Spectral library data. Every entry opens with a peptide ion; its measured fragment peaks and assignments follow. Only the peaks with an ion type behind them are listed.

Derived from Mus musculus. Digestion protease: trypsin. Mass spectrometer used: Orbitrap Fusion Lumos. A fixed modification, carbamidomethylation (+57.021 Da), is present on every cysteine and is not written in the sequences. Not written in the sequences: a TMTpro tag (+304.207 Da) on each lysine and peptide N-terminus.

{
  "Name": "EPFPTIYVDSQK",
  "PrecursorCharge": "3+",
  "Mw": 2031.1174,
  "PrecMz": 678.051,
  "mass": [989.56, 880.50, 876.48, 858.47, 781.44, 764.41, 763.42, 666.42, 650.39, 579.37, 562.35, 531.31, 451.32, 434.26, 199.11, 181.10, 171.11, 136.08, 120.08, 101.07],
  "intensity": [20, 11, 65, 80, 56, 8, 9, 35, 38, 19, 14, 33, 100, 96, 21, 46, 15, 77, 27, 7],
  "ion": ["b6", "y5", "b5", "b5-18", "y4", "y4-17", "y4-18", "y3", "a3", "y2", "y2-17", "b2", "y1", "b1", "PT internal", "PT-18 internal", "PT-28 internal", "immonium Y", "immonium F", "immonium Q"]
}
P(correct): 0.99

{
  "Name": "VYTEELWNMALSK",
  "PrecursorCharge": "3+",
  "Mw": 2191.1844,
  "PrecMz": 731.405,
  "mass": [1039.57, 926.48, 898.48, 797.44, 722.48, 668.40, 651.44, 567.35, 538.35, 451.32, 404.28, 305.22, 301.13, 259.09, 241.08, 159.09, 136.08, 104.05, 102.06],
  "intensity": [54, 84, 9, 41, 16, 17, 32, 16, 73, 45, 39, 16, 13, 9, 9, 100, 10, 22, 39],
  "ion": ["b6", "b5", "a5", "b4", "y4", "b3", "y3", "b2", "y2", "y1", "b1", "cleaved tag", "WN internal", "EE internal", "EE-18 internal", "immonium W", "immonium Y", "immonium M", "immonium E"]
}
P(correct): 0.99

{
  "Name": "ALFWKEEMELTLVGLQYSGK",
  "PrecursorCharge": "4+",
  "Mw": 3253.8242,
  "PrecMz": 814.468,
  "mass": [994.06, 985.05, 943.53, 886.98, 822.46, 758.44, 756.94, 692.42, 636.40, 595.38, 508.34, 489.34, 451.32, 305.22, 136.08, 120.08, 101.07],
  "intensity": [39, 89, 27, 86, 56, 71, 100, 36, 42, 85, 61, 32, 61, 35, 18, 50, 21],
  "ion": ["b11^2", "b11-18^2", "b10^2", "b9^2", "b8^2", "y4", "b7^2", "b6^2", "b3", "y3", "y2", "b2", "y1", "cleaved tag", "immonium Y", "immonium F", "immonium Q"]
}
P(correct): 0.99

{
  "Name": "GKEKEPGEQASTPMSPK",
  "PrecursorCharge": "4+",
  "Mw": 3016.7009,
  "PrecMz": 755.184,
  "mass": [863.50, 766.46, 742.97, 685.40, 656.72, 656.39, 635.41, 632.71, 590.02, 548.37, 451.32, 316.13, 305.22, 274.69, 229.10, 201.11],
  "intensity": [37, 10, 10, 16, 15, 8, 39, 20, 17, 100, 25, 14, 10, 25, 10, 11],
  "ion": ["y5", "y4", "b5^2", "b11^3", "b10^3 isotope", "b10^3", "y3", "b9^3", "b8^3", "y2", "y1", "PMS internal", "cleaved tag", "y2^2", "PM internal", "PM-28 internal"]
}
P(correct): 0.99

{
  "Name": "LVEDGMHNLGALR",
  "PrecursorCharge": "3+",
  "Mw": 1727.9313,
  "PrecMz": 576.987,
  "mass": [1311.66, 1212.57, 1083.54, 968.51, 949.50, 921.51, 818.46, 780.45, 763.43, 761.44, 646.41, 643.39, 626.37, 600.81, 543.79, 529.35, 517.37, 418.30, 416.26, 390.73, 390.31, 305.22, 271.18, 252.11, 175.12, 158.09, 110.07, 104.05, 102.06],
  "intensity": [7, 10, 8, 15, 14, 10, 32, 20, 5, 18, 9, 53, 7, 4, 5, 21, 19, 29, 17, 14, 7, 9, 8, 7, 24, 6, 100, 13, 7],
  "ion": ["y12", "y11", "y10", "y9", "b6", "a6", "b5", "y7", "y7-17", "b4", "b3", "y6", "y6-17", "b8^2", "b7^2", "y5", "b2", "b1", "y4", "y7^2", "a1", "cleaved tag", "y2-17", "HN internal", "y1", "y1-17", "immonium H", "immonium M", "immonium E"]
}
P(correct): 0.99